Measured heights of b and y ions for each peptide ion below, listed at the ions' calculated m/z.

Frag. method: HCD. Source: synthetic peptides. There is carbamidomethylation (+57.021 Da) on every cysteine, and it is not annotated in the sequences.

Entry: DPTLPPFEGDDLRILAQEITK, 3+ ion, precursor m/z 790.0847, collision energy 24
```text
mz=213.09 int=10 = b2
mz=314.13 int=100 = b3
mz=427.22 int=100 = b4
mz=592.87 int=30 = y10++
mz=922.99 int=50 = y16++
mz=971.52 int=999 = y17++
mz=1028.06 int=40 = y18++
mz=1078.58 int=30 = y19++
```

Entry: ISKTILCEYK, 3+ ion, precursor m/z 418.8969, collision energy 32
```text
mz=147.11 int=310 = y1
mz=201.12 int=60 = b2
mz=310.18 int=599 = y2
mz=329.22 int=60 = b3
mz=430.27 int=160 = b4
mz=439.22 int=150 = y3
mz=527.78 int=60 = y8++
mz=543.35 int=120 = b5
mz=571.30 int=120 = y9++
mz=599.25 int=779 = y4
mz=656.43 int=20 = b6
mz=712.33 int=619 = y5
mz=825.42 int=400 = y6
mz=926.47 int=999 = y7
```

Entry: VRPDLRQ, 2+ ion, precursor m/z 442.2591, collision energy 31
```text
mz=147.08 int=70 = y1
mz=256.18 int=220 = b2
mz=314.67 int=180 = y5++
mz=369.22 int=260 = b6++
mz=416.26 int=969 = y3
mz=468.26 int=999 = b4
mz=531.29 int=70 = y4
mz=581.34 int=50 = b5
mz=628.34 int=599 = y5
```

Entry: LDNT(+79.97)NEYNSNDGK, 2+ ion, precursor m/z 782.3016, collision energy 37
```text
mz=147.11 int=160 = y1
mz=204.13 int=779 = y2
mz=229.12 int=500 = b2
mz=319.16 int=509 = y3
mz=343.16 int=140 = b3
mz=433.20 int=450 = y4
mz=520.24 int=839 = y5
mz=634.28 int=779 = y6
mz=767.26 int=80 = b6
mz=797.34 int=999 = y7
mz=926.39 int=440 = y8
mz=1040.43 int=400 = y9
mz=1335.48 int=100 = y11
```

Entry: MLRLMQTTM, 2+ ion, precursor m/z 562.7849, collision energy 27
```text
mz=150.06 int=649 = y1
mz=245.13 int=90 = b2
mz=251.11 int=729 = y2
mz=352.15 int=120 = y3
mz=387.21 int=170 = b6++
mz=401.23 int=130 = b3
mz=437.74 int=180 = b7++
mz=480.21 int=50 = y4
mz=488.26 int=130 = b8++
mz=514.32 int=100 = b4
mz=645.36 int=430 = b5
mz=724.34 int=20 = y6
mz=773.42 int=939 = b6
mz=874.46 int=999 = b7
mz=880.44 int=130 = y7
mz=975.51 int=619 = b8
mz=993.52 int=60 = y8
```

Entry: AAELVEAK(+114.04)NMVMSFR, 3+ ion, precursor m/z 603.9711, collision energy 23
```text
mz=143.08 int=300 = b2
mz=175.12 int=90 = y1
mz=270.63 int=50 = y4++
mz=272.12 int=390 = b3
mz=320.17 int=30 = y5++
mz=322.19 int=40 = y2
mz=385.21 int=330 = b4
mz=385.69 int=30 = y6++
mz=409.22 int=230 = y3
mz=442.71 int=50 = y7++
mz=463.75 int=40 = b8++
mz=484.28 int=250 = b5
mz=520.77 int=90 = b9++
mz=540.26 int=999 = y4
mz=563.78 int=160 = y8++
mz=586.29 int=200 = b10++
mz=599.30 int=320 = y9++
mz=613.32 int=170 = b6
mz=635.83 int=60 = b11++
mz=639.33 int=509 = y5
mz=663.82 int=529 = y10++
mz=684.36 int=80 = b7
mz=713.35 int=849 = y11++
mz=769.89 int=569 = y12++
mz=834.42 int=490 = y13++
mz=869.93 int=50 = y14++
mz=884.41 int=160 = y7
mz=926.49 int=50 = b8
mz=1040.54 int=90 = b9
mz=1171.58 int=60 = b10
```

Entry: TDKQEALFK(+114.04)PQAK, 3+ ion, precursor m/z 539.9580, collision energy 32
```text
mz=147.11 int=30 = y1
mz=217.08 int=30 = b2
mz=218.15 int=70 = y2
mz=222.13 int=20 = y4++
mz=301.64 int=20 = b5++
mz=337.16 int=70 = b6++
mz=343.20 int=50 = y5++
mz=345.18 int=20 = b3
mz=346.21 int=30 = y3
mz=416.74 int=140 = y6++
mz=443.26 int=999 = y4
mz=588.31 int=20 = b9++
mz=602.28 int=90 = b5
mz=673.32 int=270 = b6
mz=685.40 int=260 = y5
mz=701.40 int=40 = y11++
mz=758.91 int=10 = y12++
mz=786.40 int=140 = b7
mz=832.47 int=310 = y6
mz=933.47 int=80 = b8
mz=945.55 int=60 = y7
mz=1016.59 int=10 = y8
```

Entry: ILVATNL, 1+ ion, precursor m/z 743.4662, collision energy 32
```text
mz=227.18 int=999 = b2
mz=246.14 int=280 = y2
mz=326.24 int=519 = b3
mz=347.19 int=150 = y3
mz=397.28 int=160 = b4
mz=418.23 int=80 = y4
mz=498.33 int=50 = b5
mz=517.30 int=40 = y5
mz=612.37 int=50 = b6
```